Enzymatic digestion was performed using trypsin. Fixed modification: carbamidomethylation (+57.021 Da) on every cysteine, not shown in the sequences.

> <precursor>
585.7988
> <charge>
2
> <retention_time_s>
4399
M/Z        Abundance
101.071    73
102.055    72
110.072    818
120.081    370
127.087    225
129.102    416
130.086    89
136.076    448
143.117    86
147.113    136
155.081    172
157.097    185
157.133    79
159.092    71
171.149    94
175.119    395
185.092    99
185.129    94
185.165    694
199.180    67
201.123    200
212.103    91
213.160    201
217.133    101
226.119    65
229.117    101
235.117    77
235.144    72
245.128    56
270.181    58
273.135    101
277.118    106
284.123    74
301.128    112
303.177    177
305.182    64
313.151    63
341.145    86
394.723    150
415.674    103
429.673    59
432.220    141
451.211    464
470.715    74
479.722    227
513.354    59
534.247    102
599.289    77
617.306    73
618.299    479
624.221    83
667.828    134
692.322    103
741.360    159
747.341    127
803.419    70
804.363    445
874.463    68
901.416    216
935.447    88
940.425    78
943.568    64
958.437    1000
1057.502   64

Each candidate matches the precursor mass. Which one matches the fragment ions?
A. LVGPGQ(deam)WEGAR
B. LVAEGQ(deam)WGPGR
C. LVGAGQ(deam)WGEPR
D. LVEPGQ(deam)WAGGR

Answer A: LVGPGQ(deam)WEGAR.

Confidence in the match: high
Fragment annotation:
102.055	immonium E
127.087	internal GP-CO
129.102	internal VG-CO
155.081	internal GP
157.097	internal VG
159.092	immonium W
175.119	y(1)
185.165	a(2)
212.103	internal GPG
213.160	b(2)
270.181	b(3)
284.123	internal PGQ(deam)
303.177	y(3)
341.145	internal GPGQ(deam)
432.220	y(4)
451.211	y(8)^2
470.715	y(9)-H2O^2
479.722	y(9)^2
618.299	y(5)
747.341	y(6)
804.363	y(7)
901.416	y(8)
940.425	y(9)-H2O
958.437	y(9)
1057.502	y(10)